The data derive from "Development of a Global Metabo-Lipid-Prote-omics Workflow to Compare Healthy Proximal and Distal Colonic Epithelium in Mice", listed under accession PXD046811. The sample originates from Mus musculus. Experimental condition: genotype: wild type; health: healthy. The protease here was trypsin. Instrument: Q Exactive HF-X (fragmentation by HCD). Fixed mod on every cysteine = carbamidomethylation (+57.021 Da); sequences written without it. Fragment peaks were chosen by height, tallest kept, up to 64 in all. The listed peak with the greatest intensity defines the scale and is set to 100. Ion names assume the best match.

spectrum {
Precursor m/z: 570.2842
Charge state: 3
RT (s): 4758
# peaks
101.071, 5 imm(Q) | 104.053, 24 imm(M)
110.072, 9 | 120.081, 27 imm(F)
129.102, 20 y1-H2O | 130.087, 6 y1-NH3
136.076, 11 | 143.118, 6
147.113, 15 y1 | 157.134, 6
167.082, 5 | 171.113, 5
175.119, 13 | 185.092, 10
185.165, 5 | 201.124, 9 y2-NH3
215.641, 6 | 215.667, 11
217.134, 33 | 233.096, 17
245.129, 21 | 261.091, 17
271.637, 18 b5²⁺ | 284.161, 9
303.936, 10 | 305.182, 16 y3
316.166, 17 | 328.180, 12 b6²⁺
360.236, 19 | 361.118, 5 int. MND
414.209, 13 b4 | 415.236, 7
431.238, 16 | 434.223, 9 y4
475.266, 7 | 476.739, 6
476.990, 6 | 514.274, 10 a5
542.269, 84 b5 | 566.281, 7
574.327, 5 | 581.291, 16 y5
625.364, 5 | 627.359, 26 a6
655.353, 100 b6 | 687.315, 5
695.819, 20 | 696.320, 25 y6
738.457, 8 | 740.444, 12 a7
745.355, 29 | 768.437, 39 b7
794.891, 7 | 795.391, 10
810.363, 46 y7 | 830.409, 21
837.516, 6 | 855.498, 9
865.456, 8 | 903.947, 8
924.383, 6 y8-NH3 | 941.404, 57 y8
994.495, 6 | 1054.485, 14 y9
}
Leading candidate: RGEAQLLMNDFESAK
Estimated confidence: 99%
Molecular formula: C72H117N21O25S; Calculated mass: 1707.8250 Da; Mass error: +3.4 ppm; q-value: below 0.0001; Protein: Peptidyl-prolyl cis-trans isomerase FKBP5 (Fkbp5, Q64378); Residues: 357-371; Precursor neutral mass: 1707.831 Da; Residues whose order the peaks leave open: R1-A4, S13-A14